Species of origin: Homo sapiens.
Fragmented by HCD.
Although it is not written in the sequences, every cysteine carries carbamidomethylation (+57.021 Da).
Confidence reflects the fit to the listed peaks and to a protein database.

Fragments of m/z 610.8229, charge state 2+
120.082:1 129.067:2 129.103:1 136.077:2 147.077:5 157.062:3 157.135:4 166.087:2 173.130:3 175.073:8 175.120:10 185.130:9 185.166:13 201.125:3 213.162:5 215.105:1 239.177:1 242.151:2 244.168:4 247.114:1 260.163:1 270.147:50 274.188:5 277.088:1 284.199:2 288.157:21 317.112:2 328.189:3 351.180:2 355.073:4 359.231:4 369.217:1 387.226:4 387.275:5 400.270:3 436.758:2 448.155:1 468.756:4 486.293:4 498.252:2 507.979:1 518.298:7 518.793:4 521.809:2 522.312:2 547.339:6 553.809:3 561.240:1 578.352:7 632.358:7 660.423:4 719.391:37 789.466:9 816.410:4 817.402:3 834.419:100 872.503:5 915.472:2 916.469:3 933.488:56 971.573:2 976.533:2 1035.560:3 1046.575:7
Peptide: SSLVDSNMLVR - 0.99
Mods: none | Elemental formula: C50H89N15O18S | Calculated mass: 1219.6231 Da | Bonds covered: 8 of 10 | Taxon: Homo sapiens | Residues the ladder does not order: N7-M8
Fragment ions: y1 175.120; y2 274.188; y3 387.275; y5 632.358; y6 719.391; y7 834.419; y8 933.488; y9 1046.575; b2 175.073; b3 288.157; b4 387.226; y7-H2O 816.410; y8-H2O 915.472; y8-NH3 916.469; b2-H2O 157.062; b3-H2O 270.147; b4-H2O 369.217; a2 147.077; a3 260.163; a4 359.231; int(SL-CO) 173.130; int(LV-CO) 185.166; int(SL) 201.125; int(LV) 213.162; int(VD) 215.105; int(DSN) 317.112; int(LVD) 328.189; int(DSNM) 448.155
Further peaks fit a co-eluting peptide: IAVM[Oxidation]ELFRPK, charge 2, m/z 610.35; its peaks: b2 185.130; y2 244.168; b3 284.199; y3 400.270; y4 547.339; y5 660.423; y6 789.466; b8 976.533